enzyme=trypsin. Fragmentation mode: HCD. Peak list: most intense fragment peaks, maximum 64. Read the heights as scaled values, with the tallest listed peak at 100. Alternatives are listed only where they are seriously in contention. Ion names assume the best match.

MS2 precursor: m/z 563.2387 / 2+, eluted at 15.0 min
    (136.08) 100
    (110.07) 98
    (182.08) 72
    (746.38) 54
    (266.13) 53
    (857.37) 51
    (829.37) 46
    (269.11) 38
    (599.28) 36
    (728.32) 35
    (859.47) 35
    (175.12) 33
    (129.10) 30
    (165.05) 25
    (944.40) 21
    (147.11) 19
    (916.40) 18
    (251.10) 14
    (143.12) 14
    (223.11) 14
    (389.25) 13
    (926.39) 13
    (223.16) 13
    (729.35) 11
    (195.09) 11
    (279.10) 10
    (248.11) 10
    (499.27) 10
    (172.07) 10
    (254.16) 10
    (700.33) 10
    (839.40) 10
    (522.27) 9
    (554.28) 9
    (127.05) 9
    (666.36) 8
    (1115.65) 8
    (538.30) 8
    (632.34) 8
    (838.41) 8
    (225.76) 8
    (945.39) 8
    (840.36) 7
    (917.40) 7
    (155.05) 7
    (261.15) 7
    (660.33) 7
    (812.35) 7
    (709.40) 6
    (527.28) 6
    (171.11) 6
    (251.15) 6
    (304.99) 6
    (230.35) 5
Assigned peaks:
* 136.08 = imm Y
* 182.08 = y1
* 251.10 = y2-H2O
* 254.16 = b2
* 269.11 = y2
* 599.28 = b5
* 700.33 = a6
* 728.32 = b6
* 829.37 = a7
* 857.37 = b7
* 916.40 = a8
* 926.39 = b8-H2O
* 944.40 = b8
Rank 1: RPETDEESY [0.99]
Modifications: none; Precursor error: +0.6 ppm; Intensity explained: 42%; Cleavages seen: 5 of 8; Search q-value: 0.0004; Neutral mass: 1124.463 Da